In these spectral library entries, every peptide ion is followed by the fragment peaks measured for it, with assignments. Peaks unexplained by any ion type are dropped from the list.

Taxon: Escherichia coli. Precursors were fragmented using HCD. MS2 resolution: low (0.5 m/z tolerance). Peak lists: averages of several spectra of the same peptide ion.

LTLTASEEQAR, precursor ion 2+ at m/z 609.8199
mz:215.19 ab:328 (b2) | mz:310.26 ab:165 (b3-H2O) | mz:328.17 ab:31 (b3) | mz:374.23 ab:80 (y3) | mz:411.33 ab:45 (b4-H2O) |
mz:429.29 ab:54 (b4) | mz:437.42 ab:113 (y8-H2O++) | mz:485.32 ab:40 (y4-H2O) | mz:493.91 ab:86 (y9-H2O++) | mz:503.37 ab:142 (y4) |
mz:504.42 ab:37 (y4 isotope) | mz:544.32 ab:103 (y10-H2O++) | mz:632.33 ab:175 (y5) | mz:633.29 ab:34 (y5 isotope) | mz:719.38 ab:697 (y6) |
mz:720.41 ab:171 (y6 isotope) | mz:790.45 ab:719 (y7) | mz:791.46 ab:207 (y7 isotope) | mz:873.45 ab:81 (y8-H2O) | mz:891.48 ab:999 (y8) |
mz:892.45 ab:314 (y8 isotope) | mz:986.63 ab:50 (y9-H2O) | mz:1004.54 ab:582 (y9) | mz:1005.58 ab:162 (y9 isotope) | mz:1087.55 ab:58 (y10-H2O) |
mz:1105.60 ab:123 (y10) | mz:1106.61 ab:46 (y10 isotope)
Confidence in the match: 0.99

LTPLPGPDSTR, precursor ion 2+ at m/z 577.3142
mz:215.25 ab:52 (b2) | mz:284.23 ab:199 (a3) | mz:294.18 ab:71 (b3-H2O) | mz:312.18 ab:130 (b3) | mz:363.17 ab:94 (y3) |
mz:365.33 ab:655 (y7++) | mz:397.24 ab:67 (a4) | mz:470.32 ab:85 (y9++) | mz:575.24 ab:90 (y5) | mz:579.38 ab:49 (b6) |
mz:632.41 ab:70 (y6) | mz:711.40 ab:54 (y7-H2O) | mz:729.43 ab:999 (y7) | mz:730.36 ab:362 (y7 isotope) | mz:939.53 ab:339 (y9) |
mz:940.51 ab:129 (y9 isotope) | mz:1040.59 ab:121 (y10)
Confidence in the match: 0.99

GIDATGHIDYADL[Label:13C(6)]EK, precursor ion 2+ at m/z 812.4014
mz:286.27 ab:999 (b3) | mz:357.16 ab:219 (b4) | mz:395.30 ab:386 (y3) | mz:634.55 ab:489 (y11++) | mz:652.34 ab:439 (b7) |
mz:727.37 ab:275 (y6-NH3 or y13++) | mz:737.42 ab:173 (a8) | mz:744.57 ab:313 (y6) | mz:765.42 ab:482 (b8) | mz:803.45 ab:328 (parent-H2O++) |
mz:859.48 ab:591 (y7) | mz:860.66 ab:257 (y7 isotope) | mz:880.51 ab:232 (b9) | mz:972.55 ab:595 (y8) | mz:973.49 ab:425 (y8 isotope) |
mz:1109.55 ab:285 (y9) | mz:1114.59 ab:256 (b11) | mz:1166.56 ab:445 (y10) | mz:1167.66 ab:341 (y10 isotope) | mz:1211.52 ab:170 (b12-H2O) |
mz:1229.58 ab:818 (b12) | mz:1230.71 ab:739 (b12 isotope) | mz:1267.60 ab:585 (y11) | mz:1338.70 ab:227 (y12)
Confidence in the match: 0.99